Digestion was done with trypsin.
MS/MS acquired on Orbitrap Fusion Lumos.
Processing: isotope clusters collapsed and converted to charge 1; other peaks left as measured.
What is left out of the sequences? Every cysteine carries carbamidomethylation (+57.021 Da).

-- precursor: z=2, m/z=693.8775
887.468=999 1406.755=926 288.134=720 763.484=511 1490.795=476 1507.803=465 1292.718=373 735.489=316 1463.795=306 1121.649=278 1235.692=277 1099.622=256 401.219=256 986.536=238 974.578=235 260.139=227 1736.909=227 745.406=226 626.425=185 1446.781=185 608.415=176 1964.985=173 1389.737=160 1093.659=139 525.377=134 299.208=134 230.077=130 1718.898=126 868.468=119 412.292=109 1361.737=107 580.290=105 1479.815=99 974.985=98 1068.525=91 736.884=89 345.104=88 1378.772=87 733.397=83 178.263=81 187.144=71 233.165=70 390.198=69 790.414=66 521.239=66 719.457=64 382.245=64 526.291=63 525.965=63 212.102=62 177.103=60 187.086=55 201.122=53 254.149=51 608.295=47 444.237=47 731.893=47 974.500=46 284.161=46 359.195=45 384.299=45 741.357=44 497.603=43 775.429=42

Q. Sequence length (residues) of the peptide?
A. Length: 13 residues.

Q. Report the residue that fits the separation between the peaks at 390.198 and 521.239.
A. Subtraction gives 131.041, which matches the residue mass of methionine (M) (131.040).

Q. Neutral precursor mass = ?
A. 1385.740 Da. Working: subtract the proton mass 1.00728 from the m/z, then multiply by 2.

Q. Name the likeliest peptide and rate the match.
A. TWIVPGVLMGGEK (99%)

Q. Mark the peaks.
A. {"y9": 887.468, "b2": 288.134, "y11": 1099.622, "b3": 401.219, "y10": 986.536, "a2": 260.139, "y7": 733.397, "y4": 390.198, "y8": 790.414, "y5": 521.239, "internal VPG": 254.149, "y9²⁺": 444.237}

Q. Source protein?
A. ATP-dependent DNA helicase DDX31 (Ddx31, Q6NZQ2), residues 206 to 218.

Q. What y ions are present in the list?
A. y4, y5, y7, y8, y9, y10 and y11.

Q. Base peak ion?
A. Assignment for m/z 887.468: y9, i.e. the last 9 residues (PGVLMGGEK), charge 1+.

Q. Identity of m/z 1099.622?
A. m/z: 1099.622 | Ion: y11 | Description: the last 11 residues (IVPGVLMGGEK), charge 1+